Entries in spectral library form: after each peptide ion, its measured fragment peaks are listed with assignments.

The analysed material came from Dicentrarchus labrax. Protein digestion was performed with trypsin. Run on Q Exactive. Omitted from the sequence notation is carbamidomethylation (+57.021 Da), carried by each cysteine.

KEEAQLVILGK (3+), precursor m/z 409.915
[
  86.097:999 (immonium L/I)
  101.071:86 (immonium Q)
  101.108:33 (a1)
  110.072:112
  119.049:19
  120.081:67
  129.066:39
  129.102:281 (y1-H2O)
  130.086:99 (y1-NH3)
  136.076:182
  147.044:20
  147.113:195 (y1)
  175.119:33
  183.149:62
  185.165:115 (int(LV-CO))
  186.124:90 (y2-H2O)
  187.108:35 (y2-NH3)
  195.113:32
  197.128:27
  199.181:86 (int(IL-CO))
  200.103:20 (int(AQ))
  204.134:464 (y2)
  211.144:43
  212.139:22
  213.160:105 (int(LV))
  214.647:39
  218.150:88
  227.175:35 (int(IL))
  240.134:45 (b2-H2O)
  258.145:51 (b2)
  282.181:32
  293.645:28 (b5²⁺)
  294.181:25
  317.218:380 (y3)
  326.244:34 (int(LVI))
  329.146:22 (int(EAQ))
  331.234:25
  351.166:44
  369.177:42 (b3-H2O)
  387.188:45 (b3)
  428.287:120
  430.302:317 (y4)
  432.166:19
  440.213:34 (b4-H2O)
  458.224:124 (b4)
  475.251:181
  498.220:23
  529.218:53
  529.371:158 (y5)
  532.306:27 (b10-H2O²⁺)
  533.761:31
  538.302:29
  551.246:37
  568.272:30 (b5-H2O)
  569.256:71 (b5-NH3)
  586.283:169 (b5)
  642.454:53 (y6)
  654.347:23
  671.371:25 (a6)
  679.377:21
  680.377:33
  682.339:52 (b6-NH3)
  699.367:123 (b6)
  798.435:22 (b7)
]
Certainty: 99%

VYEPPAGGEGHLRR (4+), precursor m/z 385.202
[
  110.072:168 (immonium H)
  112.088:141 (immonium R-NH3)
  113.072:66
  116.071:69
  120.081:183
  129.103:342
  130.087:107
  136.076:999 (immonium Y)
  147.113:101
  169.134:85
  175.119:499 (y1)
  181.061:88
  198.088:122
  199.181:414
  204.135:254
  207.113:359
  209.093:93 (int(EP-H2O))
  212.104:94
  226.083:111 (int(GGE-H2O))
  227.066:71
  227.103:149 (int(EP))
  228.183:90
  235.109:70
  235.145:435 (a2)
  244.093:135 (int(GGE))
  256.178:90
  263.140:270 (b2)
  265.119:72
  294.148:134
  312.179:118
  317.219:79
  319.697:152 (y5²⁺)
  335.160:68
  343.673:165
  388.256:98
  390.167:104 (int(YEP))
  392.182:131 (b3)
  412.728:86 (y7²⁺)
  416.209:88
  427.279:83 (y3-NH3)
  432.727:90 (y8-NH3²⁺)
  433.235:142
  441.240:655 (y8²⁺)
  456.211:136
  456.705:75
  472.279:120
  475.243:152
  476.759:456 (y9²⁺)
  489.235:231 (b4)
  505.272:78
  506.230:102
  513.786:108
  521.793:83
  525.285:255 (y10²⁺)
  536.276:287
  572.260:79
  573.812:83 (y11²⁺)
  574.312:90 (y11²⁺ 13C)
  586.286:72 (b5)
  589.285:114
  600.253:74
  621.358:78 (y5-NH3)
  686.338:773
  801.364:82
]
Certainty: 99%

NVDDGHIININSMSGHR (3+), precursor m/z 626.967
[
  130.086:48
  136.076:182
  141.102:171
  143.081:46
  147.112:58
  155.081:60
  166.086:120
  169.097:231
  175.119:261 (y1)
  185.092:63
  186.124:999 (a2)
  195.087:97 (int(GH))
  200.139:76 (int(IN-CO))
  207.112:107
  214.118:174 (b2)
  215.139:117
  228.134:56 (int(IN))
  243.133:55
  247.111:75
  310.114:77 (int(DGH))
  369.199:112 (y3)
  379.134:44
  397.146:143
  423.197:49 (int(DGHI))
  425.141:397 (int(DDGH))
  456.231:390 (y4)
  510.229:73
  534.192:63
  538.225:223
  587.272:216 (y5)
  610.256:58 (a6)
  638.252:118 (b6)
  647.276:45
  650.325:44
  651.311:99
  657.279:49 (y6-NH3)
  674.302:438 (y6)
  751.336:123 (b7)
  765.348:137
  770.336:47 (y7-H2O)
  771.318:117 (y7-NH3)
  788.345:497 (y7)
  793.387:64
  799.316:59
  830.374:43
  833.391:77 (y15²⁺)
  864.418:110 (b8)
  878.435:46
  884.407:45 (y8-NH3)
  892.450:47
  894.456:104
  901.429:101 (y8)
  960.445:45 (b9-H2O)
  961.436:46 (b9-NH3)
  978.461:240 (b9)
  998.447:111 (y9-NH3)
  1005.540:43
  1006.540:45
  1015.471:307 (y9)
  1091.547:54 (b10)
  1111.531:81 (y10-NH3)
  1128.558:354 (y10)
  1139.526:67
  1241.639:110 (y11)
]
Certainty: 99%

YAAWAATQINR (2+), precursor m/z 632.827
[
  92.482:56
  99.056:62
  101.071:73 (immonium Q)
  104.053:110
  110.072:136
  120.081:293
  126.055:80
  129.102:127
  130.065:62
  130.086:81
  132.081:46
  133.043:50
  136.076:601 (immonium Y)
  143.118:103
  147.113:146
  159.092:507 (immonium W)
  171.112:61
  172.115:166
  173.128:124
  175.119:99 (y1)
  187.087:74
  187.144:278
  199.108:65
  201.123:107
  207.113:603 (a2)
  207.122:60
  215.139:295
  217.137:416
  226.119:70
  230.128:210 (int(AW-CO))
  232.111:130
  235.108:749 (b2)
  245.132:129
  251.150:79
  258.124:188 (int(AW))
  260.106:98
  261.124:51
  306.145:354 (b3)
  316.187:48
  329.161:126 (int(AAW))
  346.179:75
  378.224:56
  400.198:108 (int(AAWA))
  421.186:49
  426.751:235
  447.204:64
  464.229:57
  473.272:310
  475.276:209
  530.303:119 (y4)
  559.321:67
  594.731:46
  702.388:590 (y6)
  755.441:203
  760.308:47
  773.425:999 (y7)
  819.366:152
  852.494:237
  918.433:63
  949.549:173
  959.503:255 (y8)
  1019.481:123
  1030.543:148 (y9)
  1220.895:47
]
Certainty: 99%

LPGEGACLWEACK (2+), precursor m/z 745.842
[
  110.072:281
  120.081:755
  129.066:151
  129.102:533 (y1-H2O)
  130.086:364 (y1-NH3)
  133.043:185 (immonium C(cam))
  136.076:846
  141.066:145
  143.118:283
  147.113:607 (y1)
  155.081:506
  157.097:160
  159.092:165 (immonium W)
  169.134:200
  175.119:210
  183.149:432 (a2)
  186.087:229
  186.124:392
  197.128:223
  201.123:178
  211.144:241 (b2)
  215.139:158
  228.134:233
  233.165:592
  242.150:490
  261.160:345
  268.166:223 (b3)
  284.124:418 (int(PGE))
  285.191:159
  297.119:239
  299.171:238
  307.143:671 (y2)
  311.171:263
  332.228:358
  334.176:384
  341.145:217 (int(PGEG))
  378.180:636 (y3)
  382.208:297
  384.188:187
  410.203:491
  412.182:220 (int(PGEGA))
  495.293:223
  507.223:446 (y4)
  523.286:200
  528.313:393
  540.311:145
  559.357:195
  680.293:177 (y12-H2O²⁺)
  685.297:233 (b7)
  689.299:999 (y12²⁺)
  693.302:473 (y5)
  731.404:298
  803.435:154
  806.385:252 (y6)
  832.450:744
  871.373:146
  931.518:171
  966.419:330 (y7)
  1015.523:391
  1045.556:181
  1094.469:503 (y9)
  1231.586:172
  1280.537:697 (y11)
  1290.654:281
]
Certainty: 99%